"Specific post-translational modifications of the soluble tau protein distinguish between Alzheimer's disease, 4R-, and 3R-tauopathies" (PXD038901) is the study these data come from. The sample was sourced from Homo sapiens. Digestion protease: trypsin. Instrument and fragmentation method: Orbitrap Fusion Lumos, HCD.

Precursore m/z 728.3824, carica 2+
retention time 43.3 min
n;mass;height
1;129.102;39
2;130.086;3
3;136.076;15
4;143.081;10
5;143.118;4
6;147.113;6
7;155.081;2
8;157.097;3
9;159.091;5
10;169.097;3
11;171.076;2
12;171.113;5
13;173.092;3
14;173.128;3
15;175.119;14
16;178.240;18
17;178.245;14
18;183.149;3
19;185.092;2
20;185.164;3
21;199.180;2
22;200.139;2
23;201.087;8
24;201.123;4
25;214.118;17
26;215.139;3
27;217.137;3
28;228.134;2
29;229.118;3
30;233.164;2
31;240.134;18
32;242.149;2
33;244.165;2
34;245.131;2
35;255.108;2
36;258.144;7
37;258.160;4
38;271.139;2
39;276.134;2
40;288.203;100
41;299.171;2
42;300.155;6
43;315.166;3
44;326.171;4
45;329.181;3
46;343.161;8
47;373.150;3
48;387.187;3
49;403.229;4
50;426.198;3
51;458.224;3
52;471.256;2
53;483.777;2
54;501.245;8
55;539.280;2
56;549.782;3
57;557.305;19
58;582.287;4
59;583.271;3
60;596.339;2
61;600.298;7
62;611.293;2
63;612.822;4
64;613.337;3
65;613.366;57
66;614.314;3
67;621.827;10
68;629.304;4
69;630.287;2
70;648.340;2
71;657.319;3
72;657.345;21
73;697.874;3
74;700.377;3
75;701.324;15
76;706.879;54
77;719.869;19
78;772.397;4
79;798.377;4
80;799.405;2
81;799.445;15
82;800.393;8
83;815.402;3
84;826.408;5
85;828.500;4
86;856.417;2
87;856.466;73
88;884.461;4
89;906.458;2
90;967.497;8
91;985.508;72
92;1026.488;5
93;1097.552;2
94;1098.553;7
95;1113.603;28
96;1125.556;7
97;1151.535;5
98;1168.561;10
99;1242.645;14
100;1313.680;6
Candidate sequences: {"[Carbamyl]-VAEKEGWPLDIR": "good"}
Modified residues: carbamylation on the N-terminus
Share of listed intensity explained: 65%
Cleavages seen: 10 of 11
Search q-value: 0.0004
Species: Homo sapiens
Neutral mass: 1454.750 Da
Order taken from the database: P8-L9
Matched peaks:
143.081,b(1)
159.091,Imm-W
173.092,internal-AE-28
175.119,y(1)
201.087,internal-AE
201.123,internal-LD-28
214.118,b(2)
229.118,internal-LD
240.134,internal-EK-18
258.144,internal-EK
288.203,y(2)
315.166,a(3)
326.171,internal-PLD
329.181,internal-AEK
343.161,b(3)
373.150,internal-EGW
387.187,internal-EKE
403.229,y(3)
458.224,internal-AEKE
471.256,b(4)
501.245,internal-KEGW
557.305,y(9)^2
582.287,b(5)-18
583.271,b(5)-17
596.339,y(5)-17
600.298,b(5)
612.822,y(10)-18^2
613.366,y(5)
621.827,y(10)^2
648.340,y(11)-18^2
657.319,b(6)
657.345,y(11)^2
719.869,precursor-17^2
799.445,y(6)
856.466,y(7)
967.497,y(8)-18
985.508,y(8)
1113.603,y(9)
1151.535,b(10)-17
1168.561,b(10)
1242.645,y(10)
1313.680,y(11)